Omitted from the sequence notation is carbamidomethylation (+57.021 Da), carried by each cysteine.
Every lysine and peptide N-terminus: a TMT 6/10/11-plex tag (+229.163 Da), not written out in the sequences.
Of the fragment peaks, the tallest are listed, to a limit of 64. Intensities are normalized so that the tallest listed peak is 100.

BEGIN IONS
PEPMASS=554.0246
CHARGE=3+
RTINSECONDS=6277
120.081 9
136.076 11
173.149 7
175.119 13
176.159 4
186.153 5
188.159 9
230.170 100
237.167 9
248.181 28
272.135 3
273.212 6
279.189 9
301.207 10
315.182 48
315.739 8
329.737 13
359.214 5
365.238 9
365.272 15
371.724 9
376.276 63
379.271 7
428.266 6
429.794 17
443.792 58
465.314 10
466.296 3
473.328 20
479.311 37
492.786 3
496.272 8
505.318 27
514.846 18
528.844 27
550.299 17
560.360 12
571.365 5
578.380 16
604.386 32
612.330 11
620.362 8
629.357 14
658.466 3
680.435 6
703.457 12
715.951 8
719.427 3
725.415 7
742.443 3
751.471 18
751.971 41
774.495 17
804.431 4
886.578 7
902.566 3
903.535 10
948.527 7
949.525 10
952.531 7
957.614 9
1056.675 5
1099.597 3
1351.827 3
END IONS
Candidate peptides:
  AKVEAVVEK | 99%
Molecular formula: C67[13C]12H137N14[15N]3O20
Calculated monoisotopic mass: 1659.0539 Da
Precursor error: -1.2 ppm
Explained intensity: 50%
Protein's organism: Homo sapiens
Neutral mass: 1659.052 Da
Residues whose order the peaks leave open: none
Interpreted peaks: 230.17 = intact tag; 376.28 = y1; 443.79 = b4^2+; 479.31 = b5^2+; 604.39 = y3; 505.32 = y2; 528.84 = b6^2+; 774.50 = y5; 578.38 = b7^2+; 329.74 = b2^2+; 703.46 = y4; 903.54 = y6; 301.21 = b1; 957.61 = b5; 379.27 = b3^2+; 886.58 = b4; 680.44 = y8^2+; 273.21 = a1; 1056.68 = b6; 658.47 = b2

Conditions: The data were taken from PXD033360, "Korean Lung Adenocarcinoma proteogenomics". Sample origin: Homo sapiens. Experimental condition: material: lung tissue; clinical group: never-smoker lung adenocarcinoma without EGFR or ALK alteration; extract: tryptic peptides, high-pH reversed-phase fraction, global proteome; fraction: 6. The enzyme used for digestion was trypsin. For these measurements the instrument was Q Exactive and fragmentation was done by HCD.